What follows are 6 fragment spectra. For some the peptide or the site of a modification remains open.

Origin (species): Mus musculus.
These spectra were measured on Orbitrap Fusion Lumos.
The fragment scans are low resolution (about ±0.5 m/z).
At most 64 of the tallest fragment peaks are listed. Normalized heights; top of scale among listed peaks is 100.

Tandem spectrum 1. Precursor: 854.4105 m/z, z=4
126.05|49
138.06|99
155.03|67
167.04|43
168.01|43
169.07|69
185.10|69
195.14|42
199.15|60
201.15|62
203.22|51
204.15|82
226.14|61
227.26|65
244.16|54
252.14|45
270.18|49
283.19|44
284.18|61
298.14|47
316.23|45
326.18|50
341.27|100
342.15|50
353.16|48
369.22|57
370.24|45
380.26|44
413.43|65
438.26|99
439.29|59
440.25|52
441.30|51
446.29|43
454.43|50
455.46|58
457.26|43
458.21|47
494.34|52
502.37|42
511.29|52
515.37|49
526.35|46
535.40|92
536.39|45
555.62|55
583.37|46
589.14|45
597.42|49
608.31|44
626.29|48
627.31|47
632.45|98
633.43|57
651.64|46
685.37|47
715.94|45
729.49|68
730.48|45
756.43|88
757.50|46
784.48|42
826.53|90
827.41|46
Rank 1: no reliable match
Observed mass: 3413.613 Da

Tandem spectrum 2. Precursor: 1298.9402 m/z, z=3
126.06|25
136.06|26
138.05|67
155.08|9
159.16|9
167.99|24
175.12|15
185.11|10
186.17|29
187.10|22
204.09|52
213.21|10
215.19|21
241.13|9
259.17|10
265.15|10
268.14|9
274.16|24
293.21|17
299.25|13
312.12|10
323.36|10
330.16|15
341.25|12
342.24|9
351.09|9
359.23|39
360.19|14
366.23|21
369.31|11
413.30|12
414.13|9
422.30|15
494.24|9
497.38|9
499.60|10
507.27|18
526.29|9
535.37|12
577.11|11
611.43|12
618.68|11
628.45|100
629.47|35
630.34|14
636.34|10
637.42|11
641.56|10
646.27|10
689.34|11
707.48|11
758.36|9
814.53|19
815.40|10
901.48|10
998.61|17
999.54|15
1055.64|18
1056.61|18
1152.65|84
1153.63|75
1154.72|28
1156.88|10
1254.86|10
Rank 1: not identified
Observed mass: 3893.799 Da

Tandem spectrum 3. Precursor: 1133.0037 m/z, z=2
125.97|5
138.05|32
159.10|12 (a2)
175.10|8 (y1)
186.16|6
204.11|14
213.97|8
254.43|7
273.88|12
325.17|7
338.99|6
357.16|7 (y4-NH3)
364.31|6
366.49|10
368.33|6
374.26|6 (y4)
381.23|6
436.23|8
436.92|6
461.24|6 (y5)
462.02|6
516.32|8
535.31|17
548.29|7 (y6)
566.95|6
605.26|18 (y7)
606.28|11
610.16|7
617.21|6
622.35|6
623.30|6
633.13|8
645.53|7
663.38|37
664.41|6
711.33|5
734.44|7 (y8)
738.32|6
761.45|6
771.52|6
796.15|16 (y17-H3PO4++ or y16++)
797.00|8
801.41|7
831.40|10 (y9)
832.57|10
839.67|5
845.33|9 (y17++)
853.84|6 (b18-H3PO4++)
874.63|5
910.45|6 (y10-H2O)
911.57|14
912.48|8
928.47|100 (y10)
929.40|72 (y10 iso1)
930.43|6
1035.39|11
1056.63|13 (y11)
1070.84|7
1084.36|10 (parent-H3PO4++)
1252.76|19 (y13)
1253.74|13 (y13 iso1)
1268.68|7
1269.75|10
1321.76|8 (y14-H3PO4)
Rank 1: SVSESSPGDS(ph)PVKPPEGSSGAAR (90%)
Observed mass: 2263.993 Da; Residues the ladder does not order: S1-S6, P7-S10, P11-V12, G20-A22

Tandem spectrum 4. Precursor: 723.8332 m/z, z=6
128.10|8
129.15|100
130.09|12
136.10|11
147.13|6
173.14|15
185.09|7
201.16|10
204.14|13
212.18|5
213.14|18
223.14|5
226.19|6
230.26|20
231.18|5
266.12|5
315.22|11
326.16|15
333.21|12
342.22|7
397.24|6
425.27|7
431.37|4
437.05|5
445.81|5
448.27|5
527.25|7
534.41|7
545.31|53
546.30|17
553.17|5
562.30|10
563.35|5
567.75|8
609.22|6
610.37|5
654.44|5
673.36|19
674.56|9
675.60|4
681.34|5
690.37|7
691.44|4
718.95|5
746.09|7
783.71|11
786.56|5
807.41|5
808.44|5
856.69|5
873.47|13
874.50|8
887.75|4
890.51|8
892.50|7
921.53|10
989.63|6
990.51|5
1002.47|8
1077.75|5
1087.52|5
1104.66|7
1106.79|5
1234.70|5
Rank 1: no confident match
Observed mass: 4336.956 Da

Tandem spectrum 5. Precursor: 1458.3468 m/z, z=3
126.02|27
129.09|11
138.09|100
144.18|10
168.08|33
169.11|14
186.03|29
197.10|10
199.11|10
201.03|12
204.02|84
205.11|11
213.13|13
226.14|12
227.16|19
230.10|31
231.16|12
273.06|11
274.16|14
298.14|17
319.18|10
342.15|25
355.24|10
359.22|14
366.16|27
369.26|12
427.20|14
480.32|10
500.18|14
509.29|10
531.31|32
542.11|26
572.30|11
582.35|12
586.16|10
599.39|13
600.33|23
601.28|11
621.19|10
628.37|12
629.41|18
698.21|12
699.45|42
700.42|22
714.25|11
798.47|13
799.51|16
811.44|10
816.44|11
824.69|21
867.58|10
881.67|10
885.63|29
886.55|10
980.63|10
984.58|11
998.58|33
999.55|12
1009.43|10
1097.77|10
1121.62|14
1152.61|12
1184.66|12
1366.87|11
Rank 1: no peptide assigned
Observed mass: 4372.019 Da

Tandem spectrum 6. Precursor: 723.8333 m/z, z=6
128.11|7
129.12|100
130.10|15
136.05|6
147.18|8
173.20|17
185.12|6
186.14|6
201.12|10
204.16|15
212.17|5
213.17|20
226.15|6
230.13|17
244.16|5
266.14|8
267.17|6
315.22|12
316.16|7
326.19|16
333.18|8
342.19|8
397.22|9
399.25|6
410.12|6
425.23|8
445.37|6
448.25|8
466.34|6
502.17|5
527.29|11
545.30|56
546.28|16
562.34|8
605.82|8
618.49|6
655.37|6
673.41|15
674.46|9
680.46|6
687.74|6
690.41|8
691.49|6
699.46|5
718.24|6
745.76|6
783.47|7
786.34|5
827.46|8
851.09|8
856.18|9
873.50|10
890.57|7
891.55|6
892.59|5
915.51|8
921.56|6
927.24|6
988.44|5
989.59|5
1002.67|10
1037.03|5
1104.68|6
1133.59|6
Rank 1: unassigned
Observed mass: 4336.956 Da